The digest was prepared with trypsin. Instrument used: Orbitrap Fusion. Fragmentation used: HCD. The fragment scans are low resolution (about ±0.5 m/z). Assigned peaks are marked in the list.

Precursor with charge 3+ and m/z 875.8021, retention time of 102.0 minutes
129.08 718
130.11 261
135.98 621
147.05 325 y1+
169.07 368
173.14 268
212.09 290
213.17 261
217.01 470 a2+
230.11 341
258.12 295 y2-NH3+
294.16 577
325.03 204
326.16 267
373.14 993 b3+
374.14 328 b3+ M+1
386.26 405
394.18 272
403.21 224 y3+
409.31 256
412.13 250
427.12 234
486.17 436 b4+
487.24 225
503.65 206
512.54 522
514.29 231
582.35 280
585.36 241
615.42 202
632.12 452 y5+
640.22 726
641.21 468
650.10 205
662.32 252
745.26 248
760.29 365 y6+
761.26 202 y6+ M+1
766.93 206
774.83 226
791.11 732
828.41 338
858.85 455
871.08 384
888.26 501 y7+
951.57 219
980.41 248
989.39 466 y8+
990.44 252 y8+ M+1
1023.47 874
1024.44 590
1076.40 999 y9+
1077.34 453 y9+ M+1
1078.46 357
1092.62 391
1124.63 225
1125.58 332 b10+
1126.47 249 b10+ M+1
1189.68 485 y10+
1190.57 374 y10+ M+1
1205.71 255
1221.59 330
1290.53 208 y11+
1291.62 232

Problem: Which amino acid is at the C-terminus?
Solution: The residue is lysine (K).

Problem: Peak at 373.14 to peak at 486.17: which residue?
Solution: They sit 113.03 apart, and that matches leucine or isoleucine (L/I) (residue mass 113.08).

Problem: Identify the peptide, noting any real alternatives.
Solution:
1. MLQLPNLSLDPLTISTQQTQQQK [99%]

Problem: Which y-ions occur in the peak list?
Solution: y1, y3, y5, y6, y7, y8, y9, y10 and y11.

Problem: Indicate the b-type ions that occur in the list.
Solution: b3, b4 and b10.

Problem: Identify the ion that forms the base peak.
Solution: Peak m/z 1076.40 -> y9+: the last 9 residues (STQQTQQQK), charge 1+.

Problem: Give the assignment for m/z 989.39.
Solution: The ion y8+ accounts for m/z 989.39: the last 8 residues (TQQTQQQK), charge 1+.